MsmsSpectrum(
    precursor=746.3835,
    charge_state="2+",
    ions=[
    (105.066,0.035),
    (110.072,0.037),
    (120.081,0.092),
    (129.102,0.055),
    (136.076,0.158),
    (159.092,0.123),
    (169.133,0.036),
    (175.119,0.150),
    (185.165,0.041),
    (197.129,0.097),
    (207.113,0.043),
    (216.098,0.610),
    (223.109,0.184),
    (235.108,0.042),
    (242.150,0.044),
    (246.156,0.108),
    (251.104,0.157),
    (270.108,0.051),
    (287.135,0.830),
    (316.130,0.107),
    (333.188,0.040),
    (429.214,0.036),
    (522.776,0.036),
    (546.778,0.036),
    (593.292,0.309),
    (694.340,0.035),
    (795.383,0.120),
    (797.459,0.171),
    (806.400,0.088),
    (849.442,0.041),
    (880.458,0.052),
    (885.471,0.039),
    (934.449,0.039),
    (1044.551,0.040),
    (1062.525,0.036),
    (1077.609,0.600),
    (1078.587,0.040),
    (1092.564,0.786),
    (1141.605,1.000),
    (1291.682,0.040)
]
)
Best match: SQALPTVTTPDFSK
Confidence: 90%
Lower-ranked matches: none
Monoisotopic mass: 1490.7617 Da
Mass error: -6.2 ppm
Bond coverage: 6 of 13
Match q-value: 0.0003
Protein: Uncharacterized protein (SMACR_08934, A0A8S8ZQX5)
Protein positions: 107-120
Protein's organism: Sordaria macrospora
Order taken from the database: S1-Q2, P5-V7, P10-K14
Ion assignments: imm. F 120.08, y1-H2O+ 129.10, int. FS-CO 207.11, b2+ 216.10, int. FS 235.11, b3-NH3+ 270.11, b3+ 287.14, y10++ 546.78, y5+ 593.29, y6+ 694.34, y7+ 795.38, y10+ 1092.56

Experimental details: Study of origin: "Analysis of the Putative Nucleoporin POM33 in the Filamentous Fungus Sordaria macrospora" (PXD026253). Derived from Sordaria macrospora. The sample: material: mycelium; medium: biomalt maize medium (BMM), liquid; time: 3 days growth; extract: anti-TagRFP-T pulldown, in-gel tryptic digest. Protein digestion was performed with trypsin. Source instrument: Q Exactive HF. The peak lists were processed by MaxQuant, which moves fragments of known charge to their 1+ m/z.